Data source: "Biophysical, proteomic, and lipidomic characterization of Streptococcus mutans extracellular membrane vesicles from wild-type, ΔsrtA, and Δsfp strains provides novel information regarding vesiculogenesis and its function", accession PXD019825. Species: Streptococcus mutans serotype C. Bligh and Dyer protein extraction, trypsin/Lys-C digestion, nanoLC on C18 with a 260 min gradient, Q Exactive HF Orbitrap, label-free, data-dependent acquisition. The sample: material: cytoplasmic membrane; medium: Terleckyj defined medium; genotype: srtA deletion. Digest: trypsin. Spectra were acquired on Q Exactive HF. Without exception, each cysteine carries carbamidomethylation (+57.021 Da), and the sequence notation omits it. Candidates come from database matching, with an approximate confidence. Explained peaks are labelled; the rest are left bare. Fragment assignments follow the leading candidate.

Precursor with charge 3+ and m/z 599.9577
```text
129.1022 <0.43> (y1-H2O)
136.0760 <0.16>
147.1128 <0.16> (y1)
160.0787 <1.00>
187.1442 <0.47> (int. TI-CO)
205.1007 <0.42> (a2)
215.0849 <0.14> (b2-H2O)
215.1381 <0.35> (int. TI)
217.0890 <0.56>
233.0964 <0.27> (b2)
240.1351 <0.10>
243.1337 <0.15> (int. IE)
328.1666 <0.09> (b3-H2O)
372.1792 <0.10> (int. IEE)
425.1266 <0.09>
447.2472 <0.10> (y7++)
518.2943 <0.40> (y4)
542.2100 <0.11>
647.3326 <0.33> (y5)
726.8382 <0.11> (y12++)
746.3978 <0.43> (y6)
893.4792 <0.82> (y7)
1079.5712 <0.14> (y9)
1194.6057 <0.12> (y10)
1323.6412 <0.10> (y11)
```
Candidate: MTIEEDSVFVEKQDK (prob. 0.99)
Elemental formula: C77H124N18O29S; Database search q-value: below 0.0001; From protein: UDP-N-acetylglucosamine 1-carboxyvinyltransferase 2 (murA2, Q8DT24); Position in protein: 275-289; Protein's organism: Streptococcus mutans; Order taken from the database: M1-T2, S7-V8, K12-D14